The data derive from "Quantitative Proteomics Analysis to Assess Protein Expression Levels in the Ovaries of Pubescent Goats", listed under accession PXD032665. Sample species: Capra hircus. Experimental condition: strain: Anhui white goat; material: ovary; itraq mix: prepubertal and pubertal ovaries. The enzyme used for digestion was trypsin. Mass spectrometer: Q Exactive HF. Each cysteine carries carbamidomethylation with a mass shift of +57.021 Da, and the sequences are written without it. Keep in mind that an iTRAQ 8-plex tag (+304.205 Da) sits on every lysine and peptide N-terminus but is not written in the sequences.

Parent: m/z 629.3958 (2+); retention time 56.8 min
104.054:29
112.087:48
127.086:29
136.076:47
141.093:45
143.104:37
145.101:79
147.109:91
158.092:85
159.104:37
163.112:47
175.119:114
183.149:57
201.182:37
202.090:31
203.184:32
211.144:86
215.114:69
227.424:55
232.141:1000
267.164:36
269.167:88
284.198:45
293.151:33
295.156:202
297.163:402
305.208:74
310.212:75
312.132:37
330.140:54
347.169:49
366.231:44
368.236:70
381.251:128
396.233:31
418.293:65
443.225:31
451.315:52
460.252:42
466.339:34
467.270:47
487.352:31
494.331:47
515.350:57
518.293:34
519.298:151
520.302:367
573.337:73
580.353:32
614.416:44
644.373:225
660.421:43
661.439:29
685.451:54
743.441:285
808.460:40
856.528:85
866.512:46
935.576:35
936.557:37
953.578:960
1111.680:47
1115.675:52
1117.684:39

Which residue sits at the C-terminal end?
Arginine [R].

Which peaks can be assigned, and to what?
y1 +R 175.119; y2 +G 232.141; y3 +D 347.169; y4 +L 460.252; y5 +L 573.337; y6 +A 644.373; y7 +V 743.441; y8 +L 856.528; b2 +PL 515.350; b3 +V 614.416; b4 +A 685.451; y1-NH3 158.092; y2-NH3 215.114; y3-NH3 330.140; y4-NH3 443.225; a2 487.352; int. LVA 284.198; imm(R-NH3) 112.087

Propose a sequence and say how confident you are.
PLVALLDGR
Confidence in the match: secure, 99%
Other contenders: nothing close

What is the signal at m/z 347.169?
The ion y3 accounts for m/z 347.169: the last 3 residues (DGR), charge 1+.